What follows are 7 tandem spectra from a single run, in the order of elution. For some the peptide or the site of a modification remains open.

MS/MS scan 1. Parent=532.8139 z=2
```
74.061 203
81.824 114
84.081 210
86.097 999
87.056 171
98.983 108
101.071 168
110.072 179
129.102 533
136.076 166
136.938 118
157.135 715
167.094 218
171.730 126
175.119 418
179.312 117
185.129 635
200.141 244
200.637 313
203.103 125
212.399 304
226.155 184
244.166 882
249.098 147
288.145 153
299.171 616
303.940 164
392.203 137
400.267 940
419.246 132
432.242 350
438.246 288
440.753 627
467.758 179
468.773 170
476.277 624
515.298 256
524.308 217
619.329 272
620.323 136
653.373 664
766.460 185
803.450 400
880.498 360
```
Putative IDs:
1. LANLSKH[Carbamidomethyl]PK: 75%
What each peak is: 86.10: imm(L/I), 244.17: y2, 157.14: a2, 653.37: y5, 185.13: b2, 440.75: y7++, 476.28: y8++, 299.17: b3, 129.10: y1-H2O, 803.45: b7-H2O, 880.50: y7, 432.24: y7-NH3++, 438.25: y3, 524.31: prec-NH3++, 84.08: imm(K-NH3), 766.46: y6, 226.16: y2-H2O, 110.07: imm(H), 467.76: y8-NH3++, 87.06: imm(N)

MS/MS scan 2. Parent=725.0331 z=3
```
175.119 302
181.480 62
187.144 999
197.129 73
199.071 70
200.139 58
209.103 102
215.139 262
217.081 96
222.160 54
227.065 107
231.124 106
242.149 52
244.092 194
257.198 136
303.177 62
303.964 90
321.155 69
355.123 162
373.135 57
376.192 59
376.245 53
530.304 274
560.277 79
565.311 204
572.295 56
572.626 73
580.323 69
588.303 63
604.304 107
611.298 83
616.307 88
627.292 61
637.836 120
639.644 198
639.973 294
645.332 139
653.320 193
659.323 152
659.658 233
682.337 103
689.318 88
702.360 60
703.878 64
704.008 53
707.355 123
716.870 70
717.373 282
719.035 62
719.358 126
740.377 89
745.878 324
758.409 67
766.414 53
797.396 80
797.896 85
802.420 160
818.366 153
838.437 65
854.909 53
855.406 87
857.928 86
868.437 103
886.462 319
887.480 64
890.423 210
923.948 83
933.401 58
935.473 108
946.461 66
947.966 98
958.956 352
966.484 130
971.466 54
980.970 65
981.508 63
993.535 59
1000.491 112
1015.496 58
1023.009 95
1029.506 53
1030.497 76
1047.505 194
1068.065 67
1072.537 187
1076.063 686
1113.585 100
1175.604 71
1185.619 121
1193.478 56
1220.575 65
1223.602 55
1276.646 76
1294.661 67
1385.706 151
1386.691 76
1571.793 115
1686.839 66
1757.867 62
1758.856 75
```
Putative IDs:
1. KKHADSVAELGEQIDNLQR with a sodium ion in place of a proton (+21.982 Da); the site is not settled: 90%
What each peak is: 958.96: y17++, 886.46: y7, 175.12: y1, 639.97: y17+++ 13C, 530.30: y4, 890.42: y16++, 639.64: y17+++, 1072.54: y9, 645.33: y5, 257.20: b2, 719.36: prec-NH3+++, 1185.62: y10, 682.34: y18+++, 1023.01: y18++, 855.41: y15++ 13C, 797.90: y14++ 13C, 797.40: y14++, 580.32: b5, 758.41: y6, 719.04: prec-H2O+++, 303.18: y2, 971.47: b9-NH3, 766.41: b7, 376.25: b3-H2O, 854.91: y15++

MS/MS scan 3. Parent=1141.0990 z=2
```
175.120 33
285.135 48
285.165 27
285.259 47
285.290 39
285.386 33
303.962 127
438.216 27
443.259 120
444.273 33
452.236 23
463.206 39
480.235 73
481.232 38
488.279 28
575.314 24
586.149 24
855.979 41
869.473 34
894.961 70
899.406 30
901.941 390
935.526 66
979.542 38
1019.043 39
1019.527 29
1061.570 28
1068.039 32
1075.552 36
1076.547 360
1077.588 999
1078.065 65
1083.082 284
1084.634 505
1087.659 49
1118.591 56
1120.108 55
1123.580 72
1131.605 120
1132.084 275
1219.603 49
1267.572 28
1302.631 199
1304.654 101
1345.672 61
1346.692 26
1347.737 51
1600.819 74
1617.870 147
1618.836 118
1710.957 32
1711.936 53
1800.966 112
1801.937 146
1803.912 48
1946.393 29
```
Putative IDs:
1. DAHRPGWLPVSESVTRPTFK via the M+1 peak: 75%
What each peak is: 1083.08: y19++, 1132.08: prec-NH3++, 1131.61: prec-H2O++, 1800.97: y16, 480.24: b4, 894.96: b16++, 935.53: y8, 1345.67: b12, 1347.74: y12, 463.21: b4-NH3, 452.24: a4

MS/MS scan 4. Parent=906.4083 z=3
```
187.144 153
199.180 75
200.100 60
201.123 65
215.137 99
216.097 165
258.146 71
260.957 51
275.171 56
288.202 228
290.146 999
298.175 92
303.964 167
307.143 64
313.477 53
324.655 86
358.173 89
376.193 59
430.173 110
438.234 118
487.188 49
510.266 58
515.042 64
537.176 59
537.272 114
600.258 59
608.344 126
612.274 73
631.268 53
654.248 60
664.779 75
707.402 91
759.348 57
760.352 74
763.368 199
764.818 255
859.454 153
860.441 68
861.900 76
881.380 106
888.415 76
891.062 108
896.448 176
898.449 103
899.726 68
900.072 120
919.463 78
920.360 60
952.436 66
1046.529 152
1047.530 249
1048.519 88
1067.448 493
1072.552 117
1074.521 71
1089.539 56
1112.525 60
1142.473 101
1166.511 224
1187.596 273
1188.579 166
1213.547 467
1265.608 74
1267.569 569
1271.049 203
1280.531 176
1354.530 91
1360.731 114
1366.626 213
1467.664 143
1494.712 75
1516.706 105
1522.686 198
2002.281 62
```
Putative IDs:
1. TLTVSGLREDDAEEYVC[Carbamidomethyl]ESRDDR via the M+2 peak: 90%
What each peak is: 290.15: y2, 1213.55: b21++, 1187.60: b11, 764.82: y12++, 1271.05: b22++, 187.14: a2, 900.07: prec-NH3+++, 1072.55: b10, 1516.71: b14, 1142.47: y19-NH3++, 215.14: b2, 298.18: b3-H2O, 324.66: y5++, 664.78: y10++, 258.15: internal SGL, 899.73: prec-H2O+++, 920.36: y7-NH3, 600.26: y9++

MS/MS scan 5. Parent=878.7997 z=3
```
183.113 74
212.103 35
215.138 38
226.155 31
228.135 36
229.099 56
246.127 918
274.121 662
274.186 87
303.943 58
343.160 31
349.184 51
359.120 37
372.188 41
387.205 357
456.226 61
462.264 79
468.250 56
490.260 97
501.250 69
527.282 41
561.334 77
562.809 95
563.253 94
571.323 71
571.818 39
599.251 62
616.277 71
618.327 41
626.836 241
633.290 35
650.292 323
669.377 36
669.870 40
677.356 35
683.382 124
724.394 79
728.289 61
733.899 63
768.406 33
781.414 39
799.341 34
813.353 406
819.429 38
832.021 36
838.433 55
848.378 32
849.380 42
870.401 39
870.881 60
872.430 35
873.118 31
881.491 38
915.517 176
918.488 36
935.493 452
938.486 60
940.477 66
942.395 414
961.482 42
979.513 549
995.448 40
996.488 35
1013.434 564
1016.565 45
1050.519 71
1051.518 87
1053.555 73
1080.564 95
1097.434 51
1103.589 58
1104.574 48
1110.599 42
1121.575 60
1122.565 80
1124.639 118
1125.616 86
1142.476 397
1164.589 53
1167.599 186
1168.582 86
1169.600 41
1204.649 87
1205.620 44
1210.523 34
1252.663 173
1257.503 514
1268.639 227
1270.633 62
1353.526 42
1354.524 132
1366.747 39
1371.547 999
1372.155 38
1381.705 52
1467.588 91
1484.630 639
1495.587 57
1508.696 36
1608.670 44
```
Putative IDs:
1. AGKDIRPSDIAQITSTPTSSM[Oxidation]LTVK via the M+1 peak: 90%
What each peak is: 979.51: y9, 626.84: b12++, 1268.64: y12, 1167.60: y11, 915.52: y9-CH4SO, 1252.66: b12, 683.38: b13++, 490.26: y9++, 1080.56: y10, 562.81: b11++, 1204.65: y12-CH4SO, 1053.56: b10, 940.48: b9, 733.90: b14++, 1103.59: y11-CH4SO, 468.25: b5-NH3, 1381.71: y13, 1016.57: y10-CH4SO, 372.19: b4, 527.28: b10++, 618.33: b12-NH3++, 781.41: y7, 819.43: b16-NH3++, 918.49: b18-NH3++, 677.36: y6-NH3, 768.41: b15-H2O++

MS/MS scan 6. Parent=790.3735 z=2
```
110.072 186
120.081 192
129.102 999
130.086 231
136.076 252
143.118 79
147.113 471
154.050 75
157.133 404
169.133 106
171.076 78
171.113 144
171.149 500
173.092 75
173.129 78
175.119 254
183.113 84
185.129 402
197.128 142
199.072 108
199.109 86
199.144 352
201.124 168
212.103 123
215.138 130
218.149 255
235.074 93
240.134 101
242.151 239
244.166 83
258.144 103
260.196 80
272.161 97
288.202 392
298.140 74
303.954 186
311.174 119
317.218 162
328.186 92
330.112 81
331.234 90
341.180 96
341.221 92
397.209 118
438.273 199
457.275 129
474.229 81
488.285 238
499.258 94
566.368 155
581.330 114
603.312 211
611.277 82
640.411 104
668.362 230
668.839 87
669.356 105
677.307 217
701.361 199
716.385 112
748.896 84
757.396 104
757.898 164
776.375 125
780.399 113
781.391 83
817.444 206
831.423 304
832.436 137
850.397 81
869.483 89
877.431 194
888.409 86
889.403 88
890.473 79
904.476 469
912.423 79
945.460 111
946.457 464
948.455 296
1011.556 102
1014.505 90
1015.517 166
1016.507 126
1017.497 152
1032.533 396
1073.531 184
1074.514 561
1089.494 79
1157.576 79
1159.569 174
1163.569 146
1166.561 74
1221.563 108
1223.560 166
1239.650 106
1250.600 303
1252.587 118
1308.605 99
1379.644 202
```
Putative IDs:
1. ALSSM[Oxidation]GAN[Deamidated]YSSYLAK: 98%
What each peak is: 129.10: y1-H2O, 1074.51: y10, 147.11: y1, 946.46: y8, 157.13: a2, 185.13: b2, 831.42: y7, 218.15: y2, 136.08: imm(Y), 130.09: y1-NH3, 668.36: y6, 201.12: y2-NH3, 1017.50: y9, 581.33: y5, 272.16: b3, 341.18: b4-H2O, 331.23: y3, 244.17: a3, 611.28: y11++

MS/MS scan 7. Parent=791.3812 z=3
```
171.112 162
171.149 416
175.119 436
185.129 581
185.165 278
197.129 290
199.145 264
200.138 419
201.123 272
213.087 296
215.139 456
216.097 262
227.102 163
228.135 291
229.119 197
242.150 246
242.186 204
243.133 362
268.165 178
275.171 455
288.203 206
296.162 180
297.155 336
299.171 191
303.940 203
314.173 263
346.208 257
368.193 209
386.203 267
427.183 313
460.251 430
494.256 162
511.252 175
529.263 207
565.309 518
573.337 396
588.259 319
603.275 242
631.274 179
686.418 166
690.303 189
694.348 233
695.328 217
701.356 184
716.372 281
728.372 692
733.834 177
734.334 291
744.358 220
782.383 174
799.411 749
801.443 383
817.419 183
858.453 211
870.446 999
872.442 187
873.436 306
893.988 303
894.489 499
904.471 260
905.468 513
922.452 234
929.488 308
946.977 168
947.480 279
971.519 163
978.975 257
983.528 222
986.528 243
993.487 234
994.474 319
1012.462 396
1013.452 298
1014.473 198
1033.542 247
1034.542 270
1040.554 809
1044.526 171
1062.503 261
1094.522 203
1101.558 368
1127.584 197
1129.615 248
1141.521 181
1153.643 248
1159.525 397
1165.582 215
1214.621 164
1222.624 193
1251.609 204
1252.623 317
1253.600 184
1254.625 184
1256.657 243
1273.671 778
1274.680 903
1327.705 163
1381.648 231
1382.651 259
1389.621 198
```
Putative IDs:
1. LAAC[Carbamidomethyl]FLDSM[Oxidation]ATLGLAAYGYGIR plus a sodium ion in place of a proton (+21.982 Da), site not determined: 90%
What each peak is: 870.45: y8, 1040.55: y10, 799.41: y7, 728.37: y6, 185.13: b2, 565.31: y5, 175.12: y1, 947.48: y18-CH4SO++ 13C, 978.98: y18++, 1153.64: y11, 242.15: internal GLA, 983.53: y9, 288.20: y2, 1094.52: y20++, 1389.62: b13, 782.38: y7-NH3, 946.98: y18-CH4SO++

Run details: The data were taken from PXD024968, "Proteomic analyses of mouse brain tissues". Sampled organism(s): Mus musculus. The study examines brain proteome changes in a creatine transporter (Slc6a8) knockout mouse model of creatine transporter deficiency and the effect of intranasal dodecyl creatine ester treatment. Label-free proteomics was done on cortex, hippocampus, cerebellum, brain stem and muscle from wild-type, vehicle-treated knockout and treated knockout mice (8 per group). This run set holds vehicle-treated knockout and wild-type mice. Tissue proteins run briefly into an SDS-PAGE gel, single band excised, trypsin digested; label-free shotgun LC-MS/MS on a Q Exactive HF; Mascot search against mouse SwissProt. Digestion of the proteins employed trypsin. Note that the data were acquired on Q Exactive HF with HCD fragmentation.